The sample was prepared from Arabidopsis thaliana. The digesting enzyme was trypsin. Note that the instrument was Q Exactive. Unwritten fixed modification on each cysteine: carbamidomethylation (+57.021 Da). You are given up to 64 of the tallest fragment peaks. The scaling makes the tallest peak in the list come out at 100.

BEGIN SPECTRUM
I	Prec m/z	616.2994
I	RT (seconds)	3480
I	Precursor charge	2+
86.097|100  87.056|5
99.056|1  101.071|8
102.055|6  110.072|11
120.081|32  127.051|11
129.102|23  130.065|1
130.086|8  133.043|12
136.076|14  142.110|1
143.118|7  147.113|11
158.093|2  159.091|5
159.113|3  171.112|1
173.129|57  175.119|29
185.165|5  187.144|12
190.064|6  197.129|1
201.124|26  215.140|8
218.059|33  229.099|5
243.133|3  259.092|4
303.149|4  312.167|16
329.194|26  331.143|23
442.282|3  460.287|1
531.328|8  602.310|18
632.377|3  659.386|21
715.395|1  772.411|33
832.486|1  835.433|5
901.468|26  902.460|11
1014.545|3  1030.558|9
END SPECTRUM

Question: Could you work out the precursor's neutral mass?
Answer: The m/z less the proton mass (1.00728), all multiplied by 2, is 1230.584 Da.

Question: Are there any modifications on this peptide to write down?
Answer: No modifications to list.

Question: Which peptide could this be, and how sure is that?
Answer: CGLEGICIPGR
ID confidence: firm

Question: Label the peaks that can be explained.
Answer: 86.097 is L/I immonium; 102.055 is E immonium; 133.043 is a1; 143.118 is int. GL-CO; 158.093 is y1-NH3; 171.112 is int. GL; 175.119 is y1; 190.064 is a2; 215.140 is int. LE-CO; 218.059 is b2; 243.133 is int. LE; 303.149 is a3; 312.167 is y3-NH3; 329.194 is y3; 331.143 is b3; 442.282 is y4; 602.310 is y5; 715.395 is y6; 772.411 is y7; 901.468 is y8; 1014.545 is y9

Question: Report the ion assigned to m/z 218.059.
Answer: The signal at m/z 218.059 corresponds to b2, namely the first 2 residues (CG), charge 1+.